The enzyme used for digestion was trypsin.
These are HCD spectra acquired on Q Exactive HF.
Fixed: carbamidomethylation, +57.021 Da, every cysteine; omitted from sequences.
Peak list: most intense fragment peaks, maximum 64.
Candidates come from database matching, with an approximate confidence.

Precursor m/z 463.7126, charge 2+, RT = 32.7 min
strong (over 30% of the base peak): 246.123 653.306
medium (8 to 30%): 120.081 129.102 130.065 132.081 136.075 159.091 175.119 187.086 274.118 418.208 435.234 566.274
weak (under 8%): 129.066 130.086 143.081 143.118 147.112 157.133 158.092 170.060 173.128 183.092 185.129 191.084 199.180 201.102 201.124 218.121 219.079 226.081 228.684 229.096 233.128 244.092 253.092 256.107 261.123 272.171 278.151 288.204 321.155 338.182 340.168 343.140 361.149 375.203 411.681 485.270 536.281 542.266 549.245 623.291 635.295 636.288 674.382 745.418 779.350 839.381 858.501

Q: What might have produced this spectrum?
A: SWSMPYR
Probability correct: 99%

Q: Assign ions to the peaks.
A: {"y5": 653.306, "a2": 246.123, "y3": 435.234, "y1": 175.119, "b2": 274.118, "y3-NH3": 418.208, "y4": 566.274, "imm. Y": 136.075, "imm. W": 159.091, "PY-CO internal": 233.128, "y6-NH3^2": 411.681, "SM-CO internal": 191.084, "b3": 361.149, "PY internal": 261.123, "y2-NH3": 321.155, "b3-H2O": 343.140, "y5-H2O": 635.295, "SM internal": 219.079, "y2": 338.182, "y6": 839.381, "b2-H2O": 256.107, "y1-NH3": 158.092, "y4-NH3": 549.245}